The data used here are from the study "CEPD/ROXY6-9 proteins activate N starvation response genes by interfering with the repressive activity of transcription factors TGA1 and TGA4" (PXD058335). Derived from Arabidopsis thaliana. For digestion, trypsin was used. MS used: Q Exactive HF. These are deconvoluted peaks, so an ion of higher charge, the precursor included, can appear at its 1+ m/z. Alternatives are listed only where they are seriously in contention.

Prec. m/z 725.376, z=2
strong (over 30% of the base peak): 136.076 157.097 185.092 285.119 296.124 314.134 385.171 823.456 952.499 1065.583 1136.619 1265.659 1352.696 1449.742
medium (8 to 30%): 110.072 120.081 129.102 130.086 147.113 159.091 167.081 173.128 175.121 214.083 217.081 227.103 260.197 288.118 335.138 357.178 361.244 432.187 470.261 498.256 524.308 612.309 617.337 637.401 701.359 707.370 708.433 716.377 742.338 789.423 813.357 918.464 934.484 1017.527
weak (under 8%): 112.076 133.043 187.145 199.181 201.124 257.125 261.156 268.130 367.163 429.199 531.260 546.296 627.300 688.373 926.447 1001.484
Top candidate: PSEALEDALYTLK
Est. probability: 99%
Modified residues: none
Formula: C65H104N14O23
Calculated monoisotopic mass: 1448.7399 Da
Matched intensity: 74%
Cleavages seen: 12 of 12
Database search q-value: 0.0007
Termini: one end was not made by the enzyme
Ion assignments: y1-18 = 129.102; y1-17 = 130.086; immonium Y = 136.076; y1 = 147.113; a2 = 157.097; b2-18 = 167.081; b2 = 185.092; int(SE) = 217.081; y2 = 260.197; int(SEA) = 288.118; b3-18 = 296.124; b3 = 314.134; a4 = 357.178; y3 = 361.244; b4-18 = 367.163; b4 = 385.171; int(ALED) = 429.199; a5 = 470.261; b5 = 498.256; y4 = 524.308; b6 = 627.300; y6 = 708.433; parent-18^2 = 716.377; b8 = 813.357; y7 = 823.456; b9 = 926.447; y8-18 = 934.484; y8 = 952.499; y9 = 1065.583; y10 = 1136.619; y11 = 1265.659; y12 = 1352.696; parent = 1449.742